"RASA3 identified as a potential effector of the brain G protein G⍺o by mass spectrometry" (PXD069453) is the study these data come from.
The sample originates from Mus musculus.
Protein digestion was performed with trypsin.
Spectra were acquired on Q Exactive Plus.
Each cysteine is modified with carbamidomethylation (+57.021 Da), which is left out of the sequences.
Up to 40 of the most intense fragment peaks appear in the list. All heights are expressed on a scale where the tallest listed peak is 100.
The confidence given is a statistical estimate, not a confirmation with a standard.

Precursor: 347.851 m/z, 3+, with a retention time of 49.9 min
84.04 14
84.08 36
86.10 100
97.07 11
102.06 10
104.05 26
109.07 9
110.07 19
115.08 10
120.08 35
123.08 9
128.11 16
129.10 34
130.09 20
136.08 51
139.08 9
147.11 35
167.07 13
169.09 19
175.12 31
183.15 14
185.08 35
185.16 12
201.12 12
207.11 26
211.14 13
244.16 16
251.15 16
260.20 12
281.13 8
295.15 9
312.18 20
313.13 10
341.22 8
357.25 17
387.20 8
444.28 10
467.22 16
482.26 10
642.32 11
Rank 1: IHSEMSPLK
How sure: 99%
Modified residues: none | Molecular formula: C45H76N12O14S | Calculated monoisotopic mass: 1040.5325 Da | Matched intensity: 47% | Backbone bonds with an ion: 6 of 8 | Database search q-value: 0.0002 | From protein: Phosphatidylinositol 4-kinase alpha (Pi4ka, E9Q3L2) | Species: Mus musculus
Peaks accounted for:
84.04 14 imm. E-H2O
84.08 36 imm. K-NH3
86.10 100 imm. L/I
97.07 11 n/a
102.06 10 imm. E
104.05 26 imm. M
109.07 9 n/a
110.07 19 imm. H
115.08 10 n/a
120.08 35 n/a
123.08 9 n/a
128.11 16 n/a
129.10 34 y1-H2O
130.09 20 y1-NH3
136.08 51 n/a
139.08 9 n/a
147.11 35 y1
167.07 13 n/a
169.09 19 n/a
175.12 31 n/a
183.15 14 n/a
185.08 35 n/a
185.16 12 n/a
201.12 12 n/a
207.11 26 n/a
211.14 13 n/a
244.16 16 n/a
251.15 16 b2
260.20 12 y2
281.13 8 n/a
295.15 9 n/a
312.18 20 n/a
313.13 10 n/a
341.22 8 n/a
357.25 17 y3
387.20 8 y7-H2O++
444.28 10 y4
467.22 16 b4
482.26 10 n/a
642.32 11 n/a